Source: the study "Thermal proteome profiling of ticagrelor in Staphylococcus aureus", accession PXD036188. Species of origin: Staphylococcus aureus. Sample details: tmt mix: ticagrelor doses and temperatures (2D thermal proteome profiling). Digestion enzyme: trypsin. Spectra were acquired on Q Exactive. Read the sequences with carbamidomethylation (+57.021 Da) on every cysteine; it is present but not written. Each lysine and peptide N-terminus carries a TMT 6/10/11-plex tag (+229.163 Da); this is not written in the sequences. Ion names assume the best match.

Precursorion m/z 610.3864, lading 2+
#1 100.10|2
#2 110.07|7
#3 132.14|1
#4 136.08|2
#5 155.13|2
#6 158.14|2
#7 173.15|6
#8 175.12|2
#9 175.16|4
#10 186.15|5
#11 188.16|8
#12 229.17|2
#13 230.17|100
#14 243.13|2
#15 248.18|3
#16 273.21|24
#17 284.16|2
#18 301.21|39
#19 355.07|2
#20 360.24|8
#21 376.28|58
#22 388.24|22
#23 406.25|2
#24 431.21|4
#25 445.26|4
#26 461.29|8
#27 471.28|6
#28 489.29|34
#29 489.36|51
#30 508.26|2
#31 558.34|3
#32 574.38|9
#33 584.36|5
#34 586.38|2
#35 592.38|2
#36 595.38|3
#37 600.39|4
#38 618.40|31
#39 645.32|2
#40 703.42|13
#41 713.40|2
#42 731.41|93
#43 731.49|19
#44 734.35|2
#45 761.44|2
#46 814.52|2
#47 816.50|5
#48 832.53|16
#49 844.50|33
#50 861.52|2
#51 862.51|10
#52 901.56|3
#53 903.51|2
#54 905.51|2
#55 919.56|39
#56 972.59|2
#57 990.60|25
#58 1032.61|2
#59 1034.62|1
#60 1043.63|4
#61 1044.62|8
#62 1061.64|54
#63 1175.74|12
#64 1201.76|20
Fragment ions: cleaved tag (230.17); internal-LE (243.13); a1 (273.21); b1 (301.21); a2 (360.24); y1 (376.28); b2 (388.24); internal-STLE (431.21); a3 (461.29); b3-H2O (471.28); b3 (489.29); y2 (489.36); b4-H2O (584.36); y3-H2O (600.39); y3 (618.40); a5 (703.42); b5-H2O (713.40); b5 (731.41); y4 (731.49); y5-H2O (814.52); a6 (816.50); y5 (832.53); b6 (844.50); y6-H2O (901.56); y6 (919.56)
Ranking:
- ASTLEIK - 0.99
Elemental formula: C49[13C]8H100N10[15N]2O16; Monoisotopic mass: 1218.7589 Da; Intensity explained: 73%; Bonds covered: 6 of 6; Measured neutral mass: 1218.758 Da; Residues the ladder does not order: none